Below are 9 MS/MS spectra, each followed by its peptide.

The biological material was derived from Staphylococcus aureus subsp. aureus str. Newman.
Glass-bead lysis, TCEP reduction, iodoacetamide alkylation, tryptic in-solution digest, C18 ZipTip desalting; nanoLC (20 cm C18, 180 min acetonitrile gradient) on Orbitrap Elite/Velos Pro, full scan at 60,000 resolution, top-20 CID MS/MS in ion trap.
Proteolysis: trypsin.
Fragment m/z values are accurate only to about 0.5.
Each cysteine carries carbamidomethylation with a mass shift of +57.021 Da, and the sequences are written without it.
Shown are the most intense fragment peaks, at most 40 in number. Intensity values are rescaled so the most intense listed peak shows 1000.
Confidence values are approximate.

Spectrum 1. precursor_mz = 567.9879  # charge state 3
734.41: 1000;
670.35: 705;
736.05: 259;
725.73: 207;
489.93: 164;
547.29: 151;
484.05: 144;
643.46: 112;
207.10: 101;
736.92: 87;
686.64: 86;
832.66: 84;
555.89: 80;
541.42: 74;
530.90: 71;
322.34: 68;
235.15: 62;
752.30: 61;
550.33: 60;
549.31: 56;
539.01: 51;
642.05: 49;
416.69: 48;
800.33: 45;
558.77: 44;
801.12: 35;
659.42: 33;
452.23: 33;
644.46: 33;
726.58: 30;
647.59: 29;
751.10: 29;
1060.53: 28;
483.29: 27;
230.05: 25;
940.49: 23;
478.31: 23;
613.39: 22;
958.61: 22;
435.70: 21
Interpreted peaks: {"y8": 832.66, "y11 2+": 613.39, "y12 2+": 642.05, "y13 2+": 670.35, "b2": 235.15, "b8 2+": 435.70, "a2": 207.10, "b9 2+ or y14-H2O 3+": 484.05, "y14-H2O 2+ or b14 2+": 725.73, "b7 or y14 2+": 734.41}
Proposed peptide: SFQGGEQK[Label:13C(6)15N(2)]PLTLVGPK[Label:13C(6)15N(2)]
P(correct): 0.99
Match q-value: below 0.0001; Species: Staphylococcus aureus; Observed mass: 1700.942 Da; Order taken from the database: S1-F2, E6-K8, P9-K16

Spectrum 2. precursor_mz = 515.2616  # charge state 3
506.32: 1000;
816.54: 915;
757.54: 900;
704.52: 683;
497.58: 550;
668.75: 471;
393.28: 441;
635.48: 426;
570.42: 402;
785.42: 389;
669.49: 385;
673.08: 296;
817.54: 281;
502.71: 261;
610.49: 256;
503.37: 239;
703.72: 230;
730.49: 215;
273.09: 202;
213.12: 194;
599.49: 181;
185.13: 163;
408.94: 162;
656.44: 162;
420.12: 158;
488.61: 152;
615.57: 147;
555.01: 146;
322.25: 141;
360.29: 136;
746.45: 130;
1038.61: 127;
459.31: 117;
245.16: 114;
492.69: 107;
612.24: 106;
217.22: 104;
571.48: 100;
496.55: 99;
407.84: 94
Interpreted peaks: {"y1": 185.13, "y2": 322.25, "y3": 393.28, "y4": 506.32, "y5": 635.48, "y8 2+": 555.01, "y9 3+": 408.94, "y10 2+": 668.75, "y11 2+": 704.52, "b5": 599.49, "b6": 746.45, "b8": 1038.61, "y9 2+ or b10 2+": 612.24}
Proposed peptide: K[Label:13C(6)15N(2)]ALDYM[Oxidation]YEIAHR[Label:13C(6)15N(4)]
P(correct): 0.99
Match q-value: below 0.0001; Species: Staphylococcus aureus; Observed mass: 1542.763 Da; Order taken from the database: none

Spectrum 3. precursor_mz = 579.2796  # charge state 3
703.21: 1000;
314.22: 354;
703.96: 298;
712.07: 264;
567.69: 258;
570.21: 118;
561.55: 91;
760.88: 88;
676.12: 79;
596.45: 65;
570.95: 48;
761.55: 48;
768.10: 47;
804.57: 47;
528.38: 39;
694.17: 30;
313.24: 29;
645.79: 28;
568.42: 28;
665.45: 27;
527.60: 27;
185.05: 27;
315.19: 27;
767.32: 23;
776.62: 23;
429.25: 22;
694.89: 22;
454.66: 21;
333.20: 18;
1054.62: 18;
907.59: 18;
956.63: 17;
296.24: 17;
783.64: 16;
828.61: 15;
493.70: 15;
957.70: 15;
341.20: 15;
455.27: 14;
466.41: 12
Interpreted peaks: {"y1": 185.05, "y2": 314.22, "y3": 429.25, "y4": 528.38, "y5": 665.45, "y7 2+": 454.66, "y10 2+": 676.12, "y12 2+": 760.88, "y13 2+": 804.57, "b12 2+": 712.07, "b12-H2O 2+": 703.21}
Proposed peptide: QSGIFR[Label:13C(6)15N(4)]ENEHVDER[Label:13C(6)15N(4)]
P(correct): 0.99
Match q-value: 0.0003; Species: Staphylococcus aureus; Observed mass: 1734.817 Da; Order taken from the database: G3-I4, F5-E7, N8-E9

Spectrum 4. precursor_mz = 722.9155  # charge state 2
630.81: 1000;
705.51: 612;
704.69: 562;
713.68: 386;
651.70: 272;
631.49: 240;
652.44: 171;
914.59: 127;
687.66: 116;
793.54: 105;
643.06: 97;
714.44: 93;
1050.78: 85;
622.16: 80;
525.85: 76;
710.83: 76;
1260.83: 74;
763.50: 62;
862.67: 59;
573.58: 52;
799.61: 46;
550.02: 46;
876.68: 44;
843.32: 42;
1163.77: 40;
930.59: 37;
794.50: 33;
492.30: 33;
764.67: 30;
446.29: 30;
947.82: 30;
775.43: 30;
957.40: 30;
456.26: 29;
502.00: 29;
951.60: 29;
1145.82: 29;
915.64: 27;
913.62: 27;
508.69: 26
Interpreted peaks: {"y7": 799.61, "y8": 914.59, "y9": 1050.78, "y9 2+": 525.85, "y10": 1163.77, "y12 2+": 687.66, "y10-H2O": 1145.82, "y11 2+ or b12 2+": 630.81, "parent-H2O 2+": 713.68, "y8 M+1": 915.64}
Proposed peptide: AIPLK[Label:13C(6)15N(2)]DLTNTNAR[Label:13C(6)15N(4)]
P(correct): 0.99
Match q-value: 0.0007; Species: Staphylococcus aureus; Observed mass: 1443.816 Da; Order taken from the database: I2-P3, L7-R13

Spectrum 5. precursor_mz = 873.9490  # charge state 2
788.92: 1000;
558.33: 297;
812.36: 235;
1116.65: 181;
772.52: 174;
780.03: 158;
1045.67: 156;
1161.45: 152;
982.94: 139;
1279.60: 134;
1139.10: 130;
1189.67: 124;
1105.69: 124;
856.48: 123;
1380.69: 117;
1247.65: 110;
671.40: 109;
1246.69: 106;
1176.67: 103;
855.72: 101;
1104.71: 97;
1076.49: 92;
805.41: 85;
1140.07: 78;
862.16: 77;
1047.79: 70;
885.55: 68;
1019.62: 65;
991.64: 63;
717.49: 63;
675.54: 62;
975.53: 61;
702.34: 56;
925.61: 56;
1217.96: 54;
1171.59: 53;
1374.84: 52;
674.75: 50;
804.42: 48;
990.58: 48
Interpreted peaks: {"y5": 558.33, "y6": 671.40, "y7": 772.52, "y8": 885.55, "y9": 1045.67, "y10": 1116.65, "y11": 1279.60, "y12": 1380.69, "y14 2+": 788.92, "b7": 702.34, "b9": 975.53, "b10": 1076.49, "b11": 1189.67, "b12": 1246.69, "b13": 1374.84, "y14-H2O 2+": 780.03, "b11-H2O": 1171.59}
Proposed peptide: GIPVTYACLTLGQMGR[Label:13C(6)15N(4)]
P(correct): 0.99
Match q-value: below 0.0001; Species: Staphylococcus aureus; Observed mass: 1745.883 Da; Order taken from the database: G1-I2, P3-V4, M14-R16

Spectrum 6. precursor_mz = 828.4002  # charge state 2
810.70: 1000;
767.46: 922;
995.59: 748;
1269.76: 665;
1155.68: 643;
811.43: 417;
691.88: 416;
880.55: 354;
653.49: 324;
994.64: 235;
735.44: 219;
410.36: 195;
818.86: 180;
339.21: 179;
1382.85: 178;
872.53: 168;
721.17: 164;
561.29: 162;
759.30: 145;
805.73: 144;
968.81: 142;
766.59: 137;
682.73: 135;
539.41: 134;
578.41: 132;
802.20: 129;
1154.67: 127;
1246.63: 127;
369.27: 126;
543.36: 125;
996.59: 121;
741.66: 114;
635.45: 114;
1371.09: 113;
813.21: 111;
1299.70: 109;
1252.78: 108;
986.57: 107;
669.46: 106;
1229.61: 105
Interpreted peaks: {"y3": 339.21, "y4": 410.36, "y5": 539.41, "y6": 653.49, "y7": 767.46, "y8": 880.55, "y9": 995.59, "y10": 1155.68, "y10 2+": 578.41, "y11": 1269.76, "y12": 1382.85, "y12 2+": 691.88, "y13 2+": 735.44, "b10": 1246.63, "b3-H2O": 369.27, "b6-NH3": 759.30, "b7-NH3": 872.53, "b8-NH3": 986.57, "b10-NH3": 1229.61, "b11-H2O": 1299.70, "y6-H2O or y11 2+": 635.45, "y9 M+1": 996.59}
Proposed peptide: WSLNCDINNEAALK[Label:13C(6)15N(2)]
P(correct): 0.99
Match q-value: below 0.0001; Species: Staphylococcus aureus; Observed mass: 1654.786 Da; Order taken from the database: A12-K14

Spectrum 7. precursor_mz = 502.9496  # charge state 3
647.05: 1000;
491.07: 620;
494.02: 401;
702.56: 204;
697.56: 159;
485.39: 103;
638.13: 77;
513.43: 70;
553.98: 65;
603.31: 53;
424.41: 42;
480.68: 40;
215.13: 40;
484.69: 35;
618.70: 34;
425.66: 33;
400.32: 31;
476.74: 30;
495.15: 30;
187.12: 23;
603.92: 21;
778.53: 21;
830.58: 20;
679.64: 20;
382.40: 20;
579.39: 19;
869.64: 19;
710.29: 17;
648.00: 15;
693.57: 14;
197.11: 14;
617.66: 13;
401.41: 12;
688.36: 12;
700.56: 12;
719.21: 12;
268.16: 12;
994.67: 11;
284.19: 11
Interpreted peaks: {"y4": 400.32, "y5": 513.43, "y10 2+": 553.98, "y11 2+": 603.31, "y12 2+": 647.05, "y13 2+": 697.56, "b2": 215.13, "b9": 994.67, "y12-H2O 2+": 638.13, "a2": 187.12}
Proposed peptide: LTSVDK[Label:13C(6)15N(2)]ENVLASSK[Label:13C(6)15N(2)]
P(correct): 0.90
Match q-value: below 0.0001; Species: Staphylococcus aureus; Observed mass: 1505.827 Da; Order taken from the database: D5-V9, A11-K14

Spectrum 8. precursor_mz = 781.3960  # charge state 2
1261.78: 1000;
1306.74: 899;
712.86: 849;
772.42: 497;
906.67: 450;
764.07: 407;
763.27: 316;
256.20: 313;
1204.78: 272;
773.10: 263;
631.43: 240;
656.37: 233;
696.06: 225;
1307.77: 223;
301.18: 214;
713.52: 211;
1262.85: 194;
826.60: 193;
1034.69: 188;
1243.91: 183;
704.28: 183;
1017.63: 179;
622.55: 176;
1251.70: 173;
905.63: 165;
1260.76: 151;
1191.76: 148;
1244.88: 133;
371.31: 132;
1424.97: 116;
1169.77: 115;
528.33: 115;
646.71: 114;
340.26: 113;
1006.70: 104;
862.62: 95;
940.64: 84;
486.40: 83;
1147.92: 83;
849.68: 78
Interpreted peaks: {"y2": 256.20, "y3": 371.31, "y4": 486.40, "y5": 622.55, "y7": 849.68, "y8": 906.67, "y9": 1034.69, "y10": 1147.92, "y11": 1204.78, "y12": 1261.78, "y12 2+": 631.43, "y13": 1424.97, "y13 2+": 712.86, "b2": 301.18, "b5": 528.33, "b6": 656.37, "b7": 713.52, "b8": 826.60, "b9": 940.64, "b11": 1191.76, "b12": 1306.74, "y9-NH3": 1017.63, "b3-H2O": 340.26, "parent-H2O 2+": 772.42, "y12 M+1": 1262.85, "b12 M+1": 1307.77}
Proposed peptide: HYGGLQGLNK[Label:13C(6)15N(2)]DDAR[Label:13C(6)15N(4)]
P(correct): 0.99
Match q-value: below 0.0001; Species: Staphylococcus aureus; Observed mass: 1560.777 Da; Order taken from the database: A13-R14

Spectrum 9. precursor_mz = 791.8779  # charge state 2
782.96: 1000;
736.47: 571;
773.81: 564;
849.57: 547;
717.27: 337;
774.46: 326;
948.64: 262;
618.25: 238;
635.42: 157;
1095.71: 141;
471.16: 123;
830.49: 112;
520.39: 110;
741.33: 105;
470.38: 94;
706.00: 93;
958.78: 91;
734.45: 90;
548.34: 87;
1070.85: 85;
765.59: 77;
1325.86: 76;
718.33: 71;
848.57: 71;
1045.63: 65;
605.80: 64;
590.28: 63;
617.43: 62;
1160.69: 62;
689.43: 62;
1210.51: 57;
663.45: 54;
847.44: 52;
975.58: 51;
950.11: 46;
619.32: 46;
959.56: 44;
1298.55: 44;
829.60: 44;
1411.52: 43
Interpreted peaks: {"y4": 520.39, "y6": 736.47, "y7": 849.57, "y8": 948.64, "y9": 1095.71, "y9 2+": 548.34, "y11": 1325.86, "y11 2+": 663.45, "b6": 734.45, "b7": 847.44, "b4-H2O": 470.38, "b4-NH3": 471.16, "b5-NH3": 618.25, "b7-H2O": 829.60, "b7-NH3": 830.49, "b9-H2O": 1045.63, "b10-H2O": 1160.69, "b11-NH3": 1298.55, "b12-H2O 2+": 706.00, "y5 or b5": 635.42, "parent-H2O 2+": 782.96, "b5-NH3 M+1": 619.32}
Proposed peptide: QEDDFVITDDHIK[Label:13C(6)15N(2)]
P(correct): 0.99
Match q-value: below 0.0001; Species: Staphylococcus aureus; Observed mass: 1581.741 Da; Order taken from the database: Q1-E2, T8-D9, D10-K13